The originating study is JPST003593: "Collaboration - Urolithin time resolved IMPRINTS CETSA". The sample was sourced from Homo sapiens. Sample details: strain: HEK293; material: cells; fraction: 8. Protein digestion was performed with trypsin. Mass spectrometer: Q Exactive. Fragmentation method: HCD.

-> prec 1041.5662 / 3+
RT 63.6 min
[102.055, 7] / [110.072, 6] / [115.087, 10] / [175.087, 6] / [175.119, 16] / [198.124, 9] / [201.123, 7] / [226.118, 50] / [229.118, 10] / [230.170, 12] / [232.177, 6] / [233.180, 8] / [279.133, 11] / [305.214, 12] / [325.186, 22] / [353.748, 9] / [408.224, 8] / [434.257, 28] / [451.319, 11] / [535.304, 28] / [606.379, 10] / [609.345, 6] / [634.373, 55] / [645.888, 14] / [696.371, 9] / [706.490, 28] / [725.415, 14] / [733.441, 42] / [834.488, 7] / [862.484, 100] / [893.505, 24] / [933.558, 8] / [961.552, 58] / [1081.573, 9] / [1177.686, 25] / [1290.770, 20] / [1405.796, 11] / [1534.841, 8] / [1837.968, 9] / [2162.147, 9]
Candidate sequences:
* [TMTpro]-ETVVEVPQVTW[Oxidation]EDIGGLEDVK[TMTpro]R, 70%
Peak annotations:
mz,ion
175.119,y1
706.490,y3
353.748,y3++
1177.686,y8
1290.770,y9
645.888,y9++
1405.796,y10
1534.841,y11
1837.968,y13
2162.147,y16
1081.573,y16++
434.257,b1
535.304,b2
634.373,b3
733.441,b4
862.484,b5
961.552,b6
606.379,a3
834.488,a5
933.558,a6
198.124,internal PQ-CO
201.123,internal TV
226.118,internal PQ
229.118,internal VE
325.186,internal VPQ
102.055,immonium E
305.214,tag ion